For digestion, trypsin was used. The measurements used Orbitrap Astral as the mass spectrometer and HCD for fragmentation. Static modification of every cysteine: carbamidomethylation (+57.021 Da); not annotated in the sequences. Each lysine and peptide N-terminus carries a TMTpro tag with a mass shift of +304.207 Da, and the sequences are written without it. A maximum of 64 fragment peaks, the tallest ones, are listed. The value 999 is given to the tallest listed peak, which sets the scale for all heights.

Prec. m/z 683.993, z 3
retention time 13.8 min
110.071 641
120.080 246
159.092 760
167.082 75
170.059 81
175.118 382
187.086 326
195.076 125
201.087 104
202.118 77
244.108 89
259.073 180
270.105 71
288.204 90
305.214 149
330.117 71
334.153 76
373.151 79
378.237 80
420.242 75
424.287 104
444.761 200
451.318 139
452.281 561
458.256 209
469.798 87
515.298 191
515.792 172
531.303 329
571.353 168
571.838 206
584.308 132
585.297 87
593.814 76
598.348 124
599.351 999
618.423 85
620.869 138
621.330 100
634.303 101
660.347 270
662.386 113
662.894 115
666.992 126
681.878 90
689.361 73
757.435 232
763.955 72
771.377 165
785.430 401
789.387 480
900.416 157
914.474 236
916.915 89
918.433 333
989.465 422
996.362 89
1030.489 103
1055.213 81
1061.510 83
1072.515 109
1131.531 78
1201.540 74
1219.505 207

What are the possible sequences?
FFWEM(+15.99)AEEEGWIR
Estimated confidence: 0.99

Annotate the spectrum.
120.080 is immonium F; 159.092 is immonium W; 175.118 is y1; 201.087 is int AE; 244.108 is int GW; 288.204 is y2; 305.214 is intact tag; 334.153 is int FW; 373.151 is int EGW; 424.287 is a1; 452.281 is b1; 531.303 is y4; 571.353 is a2; 599.351 is b2; 660.347 is y5; 757.435 is a3; 771.377 is y6-H2O; 785.430 is b3; 789.387 is y6; 900.416 is y7-H2O; 914.474 is b4; 918.433 is y7; 989.465 is y8; 1061.510 is b5; 1201.540 is y10-CH4SO

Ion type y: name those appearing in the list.
y1, y2, y4, y5, y6, y7 and y8.

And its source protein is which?
Spectrin beta chain, non-erythrocytic 1 (SPTBN1, Q01082), residues 643 to 655.

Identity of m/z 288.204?
The signal at m/z 288.204 is annotated y2: the last 2 residues (IR), charge 1+.